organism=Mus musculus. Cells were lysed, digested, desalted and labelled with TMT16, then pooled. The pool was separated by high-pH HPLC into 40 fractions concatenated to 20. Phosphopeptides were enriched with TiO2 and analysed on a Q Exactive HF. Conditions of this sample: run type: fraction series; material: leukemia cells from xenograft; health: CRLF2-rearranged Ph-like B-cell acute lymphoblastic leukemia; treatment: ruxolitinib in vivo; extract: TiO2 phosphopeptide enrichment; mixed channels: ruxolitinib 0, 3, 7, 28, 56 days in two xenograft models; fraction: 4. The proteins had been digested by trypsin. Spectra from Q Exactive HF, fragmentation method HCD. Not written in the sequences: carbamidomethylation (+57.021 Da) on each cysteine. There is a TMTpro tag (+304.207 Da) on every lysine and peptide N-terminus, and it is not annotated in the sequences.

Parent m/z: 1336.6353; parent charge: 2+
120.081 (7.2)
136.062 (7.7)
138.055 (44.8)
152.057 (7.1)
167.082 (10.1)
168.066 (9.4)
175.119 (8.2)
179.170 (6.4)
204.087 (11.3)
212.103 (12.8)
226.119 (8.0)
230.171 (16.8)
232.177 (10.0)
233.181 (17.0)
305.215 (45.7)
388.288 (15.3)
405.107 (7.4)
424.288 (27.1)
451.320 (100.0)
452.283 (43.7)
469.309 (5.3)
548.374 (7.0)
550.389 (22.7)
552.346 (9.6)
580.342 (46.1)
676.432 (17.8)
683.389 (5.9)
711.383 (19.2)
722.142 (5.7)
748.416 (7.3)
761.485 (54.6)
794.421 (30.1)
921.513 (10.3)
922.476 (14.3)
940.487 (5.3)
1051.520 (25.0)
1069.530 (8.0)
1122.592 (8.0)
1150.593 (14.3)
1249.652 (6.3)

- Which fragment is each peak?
  451.320,y(1) +K
550.389,y(2) +V
761.485,y(4) +PN
921.513,y(5) +C
452.283,b(1) +F
580.342,b(2) +Q
711.383,b(3) +M
794.421,b(4)-H3PO4
922.476,b(5)-H3PO4
1051.520,b(6)-H3PO4
1150.593,b(7)-H3PO4
1249.652,b(8)-H3PO4
424.288,a(1)
552.346,a(2)
683.389,a(3)
212.103,int PN
405.107,int CDE
120.081,imm F
305.215,tag ion

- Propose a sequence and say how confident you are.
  {"FQMT[+79.9663]QEVVCDECPNVK": "good, 90%"}

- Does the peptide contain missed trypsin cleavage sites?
  No site was missed.

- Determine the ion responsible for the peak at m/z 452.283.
  At m/z 452.283 the ion is b(1), which denotes the first residue (F), charge 1+.